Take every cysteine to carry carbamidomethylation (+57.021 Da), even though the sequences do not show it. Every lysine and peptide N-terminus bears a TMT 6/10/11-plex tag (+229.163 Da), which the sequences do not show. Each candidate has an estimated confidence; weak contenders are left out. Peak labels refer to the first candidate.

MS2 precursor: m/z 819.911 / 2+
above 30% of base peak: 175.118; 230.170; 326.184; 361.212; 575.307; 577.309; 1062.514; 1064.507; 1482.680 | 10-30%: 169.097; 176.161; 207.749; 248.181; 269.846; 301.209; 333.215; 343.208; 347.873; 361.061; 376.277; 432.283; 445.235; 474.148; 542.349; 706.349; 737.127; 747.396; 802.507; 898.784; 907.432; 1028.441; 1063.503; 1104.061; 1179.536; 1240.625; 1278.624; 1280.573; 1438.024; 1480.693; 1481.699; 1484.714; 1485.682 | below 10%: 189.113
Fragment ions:
169.097	internal PA
175.118	y1
230.170	whole tag
326.184	y3-NH3
333.215	a1
343.208	y3
361.212	b1
432.283	a2
575.307	b3
577.309	y5
706.349	b4
1062.514	b7
1064.507	y9
1179.536	y10
1278.624	y11
Likeliest peptide: MVDMLQDSFPAR (near certain)
Formula: C68[13C]4H116N17[15N]O21S2
Bonds covered: 7 of 11
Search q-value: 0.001
From protein: Retinaldehyde-binding protein 1 (Rlbp1, Q9Z275)
Observed mass: 1637.807 Da
Order taken from the database: L5-D7, S8-F9, P10-A11

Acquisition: Sample organism: Mus musculus. Conditions of this sample: material: brain; tmt mix: wobbler and wild type; fraction: 12. enzyme=trypsin. Instrument of acquisition: Q Exactive.